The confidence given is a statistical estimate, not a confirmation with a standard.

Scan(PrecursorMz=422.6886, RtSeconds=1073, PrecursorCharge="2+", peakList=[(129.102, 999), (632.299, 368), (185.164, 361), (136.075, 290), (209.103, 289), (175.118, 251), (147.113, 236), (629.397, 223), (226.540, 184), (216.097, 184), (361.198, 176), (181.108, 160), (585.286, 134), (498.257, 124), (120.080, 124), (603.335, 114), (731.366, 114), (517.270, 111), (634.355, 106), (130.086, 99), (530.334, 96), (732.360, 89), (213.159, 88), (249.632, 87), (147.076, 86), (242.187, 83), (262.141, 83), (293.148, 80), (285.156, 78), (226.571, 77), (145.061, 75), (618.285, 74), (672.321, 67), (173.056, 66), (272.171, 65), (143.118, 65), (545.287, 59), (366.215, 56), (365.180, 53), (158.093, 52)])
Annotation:
145.061  a2
158.093  y1-NH3
173.056  b2
175.118  y1
293.148  y4++
361.198  y2
498.257  y3
585.286  y4
672.321  y5
First choice: DGSSHWR (near certain, 99%)
PTMs: none
Elemental formula: C35H49N13O12
Share of listed intensity explained: 17%
Backbone bonds with an ion: 5 of 6
Organism: Fervidobacterium changbaicum
Peptide ends: one end was not made by the enzyme

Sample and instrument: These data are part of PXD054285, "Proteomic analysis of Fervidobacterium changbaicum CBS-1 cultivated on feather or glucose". Sample source (organism): Fervidobacterium changbaicum. Bead-beating protein extraction, short SDS-PAGE migration, single band excision, cysteine alkylation, trypsin digestion; Exploris 480 data-dependent acquisition, label-free spectral counting. Sample conditions: strain: CBS-1; genome: CP026721. enzyme=trypsin. The instrument used was Orbitrap Exploris 480.